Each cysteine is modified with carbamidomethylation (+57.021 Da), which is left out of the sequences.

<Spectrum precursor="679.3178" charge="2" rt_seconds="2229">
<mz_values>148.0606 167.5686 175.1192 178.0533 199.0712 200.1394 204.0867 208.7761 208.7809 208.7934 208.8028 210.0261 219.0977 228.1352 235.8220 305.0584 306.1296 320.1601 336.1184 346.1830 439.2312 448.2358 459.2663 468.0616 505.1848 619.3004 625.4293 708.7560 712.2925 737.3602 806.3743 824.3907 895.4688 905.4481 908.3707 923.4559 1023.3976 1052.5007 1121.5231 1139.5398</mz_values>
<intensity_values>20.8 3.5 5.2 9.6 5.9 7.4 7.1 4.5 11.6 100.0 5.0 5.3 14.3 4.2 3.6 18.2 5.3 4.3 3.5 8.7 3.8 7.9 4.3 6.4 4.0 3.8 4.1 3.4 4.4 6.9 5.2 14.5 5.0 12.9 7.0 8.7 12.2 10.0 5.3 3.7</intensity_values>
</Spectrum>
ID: NIIHGSDSVESAE
Match confidence: 0.99
Modifications: none
Calculated monoisotopic mass: 1356.6157 Da
Precursor error: +3.9 ppm
Explained intensity: 33%
Backbone bonds with an ion: 7 of 12
Measured neutral mass: 1356.621 Da
Peptide ends: one end was not made by the enzyme
Residues the ladder does not order: N1-I2, I3-D7
Fragment matches: y1 = 148.0606 | y2 = 219.0977 | y3 = 306.1296 | b2 = 228.1352 | b7 = 737.3602 | b8 = 824.3907 | b9 = 923.4559 | b10 = 1052.5007 | b11 = 1139.5398 | b8-H2O = 806.3743 | b9-H2O = 905.4481 | b11-H2O = 1121.5231 | a2 = 200.1394 | a9 = 895.4688

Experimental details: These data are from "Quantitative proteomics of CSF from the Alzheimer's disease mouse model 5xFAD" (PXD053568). Sample species: Mus musculus. The study tests how amyloid pathology in the 5xFAD Alzheimer's disease mouse model changes the cerebrospinal fluid proteome, using an improved CSF collection method. CSF from 7-month-old 5xFAD mice and wild-type littermates (n = 5 each) was analysed by label-free LC-MS/MS with both data-dependent and data-independent acquisition. Experimental condition: material: cerebrospinal fluid. The digestion used trypsin. Setup: Q Exactive HF, HCD.